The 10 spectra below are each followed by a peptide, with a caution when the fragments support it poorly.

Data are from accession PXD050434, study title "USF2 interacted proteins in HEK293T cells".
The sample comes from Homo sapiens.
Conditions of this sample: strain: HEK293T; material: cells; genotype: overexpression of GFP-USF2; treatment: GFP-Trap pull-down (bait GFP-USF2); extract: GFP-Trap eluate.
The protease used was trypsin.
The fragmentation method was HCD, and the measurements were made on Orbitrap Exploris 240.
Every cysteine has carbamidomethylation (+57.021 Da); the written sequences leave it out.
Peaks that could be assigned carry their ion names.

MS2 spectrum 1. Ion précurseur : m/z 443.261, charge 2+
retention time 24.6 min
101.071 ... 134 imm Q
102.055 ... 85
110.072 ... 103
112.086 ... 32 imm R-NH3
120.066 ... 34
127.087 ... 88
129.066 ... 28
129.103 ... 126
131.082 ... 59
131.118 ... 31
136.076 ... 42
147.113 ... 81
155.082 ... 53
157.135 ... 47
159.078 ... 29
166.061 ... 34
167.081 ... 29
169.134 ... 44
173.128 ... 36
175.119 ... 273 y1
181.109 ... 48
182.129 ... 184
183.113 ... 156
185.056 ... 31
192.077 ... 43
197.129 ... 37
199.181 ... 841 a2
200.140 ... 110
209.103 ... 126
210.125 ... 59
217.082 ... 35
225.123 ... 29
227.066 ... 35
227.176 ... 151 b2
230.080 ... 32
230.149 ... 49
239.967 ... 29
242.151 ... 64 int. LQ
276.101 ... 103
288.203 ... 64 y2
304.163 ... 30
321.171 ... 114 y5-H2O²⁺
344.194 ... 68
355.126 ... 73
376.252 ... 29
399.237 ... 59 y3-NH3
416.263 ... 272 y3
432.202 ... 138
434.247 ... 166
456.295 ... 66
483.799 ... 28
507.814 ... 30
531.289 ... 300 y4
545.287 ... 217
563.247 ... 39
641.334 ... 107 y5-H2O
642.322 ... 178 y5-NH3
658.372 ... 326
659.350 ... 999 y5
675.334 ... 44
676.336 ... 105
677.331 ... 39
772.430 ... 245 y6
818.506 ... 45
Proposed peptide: LLQDQLR
Chance of being right: 98%
Bond coverage: 6 of 6 | Source protein: Myosin phosphatase Rho-interacting protein (MPRIP, Q6WCQ1) | Taxon: Homo sapiens | Order not shown by the fragments: none

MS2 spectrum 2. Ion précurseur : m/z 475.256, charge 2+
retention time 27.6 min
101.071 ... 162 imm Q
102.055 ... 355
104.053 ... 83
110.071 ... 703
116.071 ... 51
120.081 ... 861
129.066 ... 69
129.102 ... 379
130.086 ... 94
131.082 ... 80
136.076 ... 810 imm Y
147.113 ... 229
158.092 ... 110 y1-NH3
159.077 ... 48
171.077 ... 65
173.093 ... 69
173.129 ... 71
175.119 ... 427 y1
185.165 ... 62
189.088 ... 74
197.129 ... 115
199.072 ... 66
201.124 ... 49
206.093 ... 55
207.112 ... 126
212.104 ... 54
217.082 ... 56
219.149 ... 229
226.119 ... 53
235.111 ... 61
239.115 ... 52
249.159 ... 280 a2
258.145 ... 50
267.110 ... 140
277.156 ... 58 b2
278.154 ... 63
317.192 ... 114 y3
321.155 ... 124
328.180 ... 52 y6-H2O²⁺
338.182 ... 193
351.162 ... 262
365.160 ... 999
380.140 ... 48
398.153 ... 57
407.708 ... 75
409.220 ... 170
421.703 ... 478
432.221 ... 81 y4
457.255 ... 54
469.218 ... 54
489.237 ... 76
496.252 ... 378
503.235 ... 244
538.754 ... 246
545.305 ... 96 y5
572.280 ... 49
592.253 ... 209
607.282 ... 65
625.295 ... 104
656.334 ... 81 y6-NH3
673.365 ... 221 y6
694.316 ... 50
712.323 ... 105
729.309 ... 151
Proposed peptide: YLQLDAAR
Chance of being right: 80%
Other possibilities: other - 20%

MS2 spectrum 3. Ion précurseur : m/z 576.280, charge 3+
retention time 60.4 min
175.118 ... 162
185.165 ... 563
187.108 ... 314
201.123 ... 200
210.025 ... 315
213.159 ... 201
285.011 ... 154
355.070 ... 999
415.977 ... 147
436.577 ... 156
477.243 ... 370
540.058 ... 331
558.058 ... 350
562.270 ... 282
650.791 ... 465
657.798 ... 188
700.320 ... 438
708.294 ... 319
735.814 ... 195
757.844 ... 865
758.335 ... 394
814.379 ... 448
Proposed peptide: unassigned

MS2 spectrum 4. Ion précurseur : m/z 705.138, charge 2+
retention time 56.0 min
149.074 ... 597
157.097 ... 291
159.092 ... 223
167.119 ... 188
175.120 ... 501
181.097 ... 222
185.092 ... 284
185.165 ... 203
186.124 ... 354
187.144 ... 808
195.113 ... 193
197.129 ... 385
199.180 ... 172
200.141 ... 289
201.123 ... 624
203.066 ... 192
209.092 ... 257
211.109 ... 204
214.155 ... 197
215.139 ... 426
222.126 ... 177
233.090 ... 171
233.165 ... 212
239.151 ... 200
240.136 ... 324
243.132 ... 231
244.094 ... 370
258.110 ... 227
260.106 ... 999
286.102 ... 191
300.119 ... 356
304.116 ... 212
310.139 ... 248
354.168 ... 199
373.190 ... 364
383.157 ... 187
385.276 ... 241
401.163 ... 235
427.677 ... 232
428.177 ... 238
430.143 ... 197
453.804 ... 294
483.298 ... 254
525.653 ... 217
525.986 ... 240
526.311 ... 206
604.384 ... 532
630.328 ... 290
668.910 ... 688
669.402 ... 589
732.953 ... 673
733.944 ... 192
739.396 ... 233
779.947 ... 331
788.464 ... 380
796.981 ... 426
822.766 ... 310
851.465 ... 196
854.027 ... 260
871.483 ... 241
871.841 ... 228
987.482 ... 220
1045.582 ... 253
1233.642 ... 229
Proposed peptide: no peptide assigned

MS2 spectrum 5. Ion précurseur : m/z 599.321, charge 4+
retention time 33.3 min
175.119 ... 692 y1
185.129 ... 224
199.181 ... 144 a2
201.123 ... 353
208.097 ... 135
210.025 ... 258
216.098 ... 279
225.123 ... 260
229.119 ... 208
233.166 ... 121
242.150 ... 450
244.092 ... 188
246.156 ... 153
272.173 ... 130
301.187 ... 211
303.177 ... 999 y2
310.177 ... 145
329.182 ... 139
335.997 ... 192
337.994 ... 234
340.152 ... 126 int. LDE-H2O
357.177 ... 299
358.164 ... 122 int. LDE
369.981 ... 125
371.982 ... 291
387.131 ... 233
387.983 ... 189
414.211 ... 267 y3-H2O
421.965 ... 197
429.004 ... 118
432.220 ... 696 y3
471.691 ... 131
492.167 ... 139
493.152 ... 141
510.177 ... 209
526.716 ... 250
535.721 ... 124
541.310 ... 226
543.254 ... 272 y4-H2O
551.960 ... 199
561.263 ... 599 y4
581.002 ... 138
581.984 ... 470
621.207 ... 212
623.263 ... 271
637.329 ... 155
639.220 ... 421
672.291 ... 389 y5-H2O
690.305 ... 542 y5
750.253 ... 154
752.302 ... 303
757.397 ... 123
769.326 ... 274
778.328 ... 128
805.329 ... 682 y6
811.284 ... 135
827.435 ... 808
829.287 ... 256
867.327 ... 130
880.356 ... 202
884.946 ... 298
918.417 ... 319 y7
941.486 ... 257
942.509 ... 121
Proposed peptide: IITIQYQKMPIFLDEEEQR
Chance of being right: 90%
Bond coverage: 7 of 18 | Order not shown by the fragments: I1-F12

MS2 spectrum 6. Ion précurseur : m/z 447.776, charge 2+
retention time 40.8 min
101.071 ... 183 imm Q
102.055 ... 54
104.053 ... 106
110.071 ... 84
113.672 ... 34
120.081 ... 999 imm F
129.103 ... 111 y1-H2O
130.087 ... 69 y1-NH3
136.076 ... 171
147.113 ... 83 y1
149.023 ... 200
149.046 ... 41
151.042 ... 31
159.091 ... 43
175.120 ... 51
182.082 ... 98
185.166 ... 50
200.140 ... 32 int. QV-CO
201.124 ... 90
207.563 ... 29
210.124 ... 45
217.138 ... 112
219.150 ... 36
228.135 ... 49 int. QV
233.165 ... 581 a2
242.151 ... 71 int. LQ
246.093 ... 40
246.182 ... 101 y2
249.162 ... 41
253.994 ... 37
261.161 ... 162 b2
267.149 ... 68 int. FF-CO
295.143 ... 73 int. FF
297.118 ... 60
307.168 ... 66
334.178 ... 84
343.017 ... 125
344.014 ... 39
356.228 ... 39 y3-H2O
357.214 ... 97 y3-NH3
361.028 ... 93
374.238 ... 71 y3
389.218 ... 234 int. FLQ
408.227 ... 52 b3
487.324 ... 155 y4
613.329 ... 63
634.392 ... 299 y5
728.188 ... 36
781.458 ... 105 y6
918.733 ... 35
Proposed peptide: LFFLQVK
Chance of being right: 95%
Bond coverage: 6 of 6 | Order not shown by the fragments: none

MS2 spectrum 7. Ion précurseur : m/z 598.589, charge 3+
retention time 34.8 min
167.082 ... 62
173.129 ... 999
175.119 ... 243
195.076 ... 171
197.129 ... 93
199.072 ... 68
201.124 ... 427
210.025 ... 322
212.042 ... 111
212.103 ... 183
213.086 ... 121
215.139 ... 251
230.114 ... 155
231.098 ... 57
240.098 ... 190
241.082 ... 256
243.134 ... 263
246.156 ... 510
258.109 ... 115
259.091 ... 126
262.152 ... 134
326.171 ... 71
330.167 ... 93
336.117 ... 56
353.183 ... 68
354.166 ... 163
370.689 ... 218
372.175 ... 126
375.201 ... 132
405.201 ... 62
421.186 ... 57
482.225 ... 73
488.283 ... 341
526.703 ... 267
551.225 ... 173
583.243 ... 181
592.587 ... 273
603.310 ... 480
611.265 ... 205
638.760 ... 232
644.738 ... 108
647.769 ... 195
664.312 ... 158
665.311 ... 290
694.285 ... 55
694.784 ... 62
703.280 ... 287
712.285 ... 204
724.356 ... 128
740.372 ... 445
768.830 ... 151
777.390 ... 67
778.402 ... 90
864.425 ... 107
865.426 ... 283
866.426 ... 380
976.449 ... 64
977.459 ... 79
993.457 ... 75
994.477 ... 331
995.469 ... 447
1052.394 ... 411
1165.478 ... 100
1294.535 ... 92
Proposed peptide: no peptide assigned

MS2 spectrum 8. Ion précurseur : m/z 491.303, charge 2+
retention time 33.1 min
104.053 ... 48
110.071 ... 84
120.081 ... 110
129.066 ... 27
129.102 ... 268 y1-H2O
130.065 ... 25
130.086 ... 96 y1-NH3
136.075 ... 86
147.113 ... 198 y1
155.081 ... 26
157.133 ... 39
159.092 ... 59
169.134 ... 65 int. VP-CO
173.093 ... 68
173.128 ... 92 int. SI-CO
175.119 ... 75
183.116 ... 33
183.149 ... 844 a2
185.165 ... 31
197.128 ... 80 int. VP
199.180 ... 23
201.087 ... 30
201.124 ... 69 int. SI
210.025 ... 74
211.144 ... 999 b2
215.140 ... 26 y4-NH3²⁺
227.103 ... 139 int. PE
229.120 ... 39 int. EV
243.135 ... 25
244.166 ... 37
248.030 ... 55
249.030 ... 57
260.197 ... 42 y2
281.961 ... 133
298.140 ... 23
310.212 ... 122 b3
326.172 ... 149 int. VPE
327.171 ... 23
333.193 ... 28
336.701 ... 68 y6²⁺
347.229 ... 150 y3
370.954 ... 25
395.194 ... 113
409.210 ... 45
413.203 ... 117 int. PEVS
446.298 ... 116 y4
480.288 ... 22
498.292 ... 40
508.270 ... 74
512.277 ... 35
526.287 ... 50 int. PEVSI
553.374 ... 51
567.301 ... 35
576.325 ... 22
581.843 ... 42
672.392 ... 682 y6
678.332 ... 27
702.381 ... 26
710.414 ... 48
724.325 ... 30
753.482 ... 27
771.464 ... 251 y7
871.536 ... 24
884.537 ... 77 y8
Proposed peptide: PLVPEVSIK
Chance of being right: 90%
Bond coverage: 7 of 8 | Order not shown by the fragments: P4-E5

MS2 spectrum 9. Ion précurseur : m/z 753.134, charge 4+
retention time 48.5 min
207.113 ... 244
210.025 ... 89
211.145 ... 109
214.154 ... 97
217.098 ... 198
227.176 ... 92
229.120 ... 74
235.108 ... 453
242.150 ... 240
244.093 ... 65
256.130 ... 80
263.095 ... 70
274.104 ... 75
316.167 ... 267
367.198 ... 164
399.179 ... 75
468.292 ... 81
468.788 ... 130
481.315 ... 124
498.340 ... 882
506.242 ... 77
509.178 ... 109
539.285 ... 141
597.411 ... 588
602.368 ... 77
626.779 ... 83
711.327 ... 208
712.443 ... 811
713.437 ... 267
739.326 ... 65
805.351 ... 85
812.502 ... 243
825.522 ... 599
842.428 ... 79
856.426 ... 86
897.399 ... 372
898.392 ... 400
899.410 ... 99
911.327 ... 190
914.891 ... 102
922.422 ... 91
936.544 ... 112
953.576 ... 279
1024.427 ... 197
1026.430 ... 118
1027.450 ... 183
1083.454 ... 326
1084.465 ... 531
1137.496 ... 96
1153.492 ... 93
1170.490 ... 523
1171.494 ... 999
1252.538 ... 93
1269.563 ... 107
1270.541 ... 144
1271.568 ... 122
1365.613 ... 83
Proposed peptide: no reliable match

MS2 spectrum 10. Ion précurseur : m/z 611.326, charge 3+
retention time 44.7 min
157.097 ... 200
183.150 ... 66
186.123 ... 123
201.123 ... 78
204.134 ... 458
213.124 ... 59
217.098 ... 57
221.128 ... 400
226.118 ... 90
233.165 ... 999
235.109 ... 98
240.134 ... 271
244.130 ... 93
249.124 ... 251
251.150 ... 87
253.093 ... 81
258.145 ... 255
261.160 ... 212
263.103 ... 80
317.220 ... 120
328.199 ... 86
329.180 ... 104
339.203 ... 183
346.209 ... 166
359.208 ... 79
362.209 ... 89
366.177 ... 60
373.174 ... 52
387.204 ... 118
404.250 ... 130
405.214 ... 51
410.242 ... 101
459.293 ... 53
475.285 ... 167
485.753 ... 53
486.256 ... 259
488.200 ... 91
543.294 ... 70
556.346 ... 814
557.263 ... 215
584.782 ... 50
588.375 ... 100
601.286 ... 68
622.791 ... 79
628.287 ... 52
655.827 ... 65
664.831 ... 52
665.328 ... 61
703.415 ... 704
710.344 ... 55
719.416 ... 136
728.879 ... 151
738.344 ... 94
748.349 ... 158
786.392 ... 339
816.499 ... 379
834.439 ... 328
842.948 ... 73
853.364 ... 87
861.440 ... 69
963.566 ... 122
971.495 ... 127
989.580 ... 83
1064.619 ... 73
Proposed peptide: no reliable match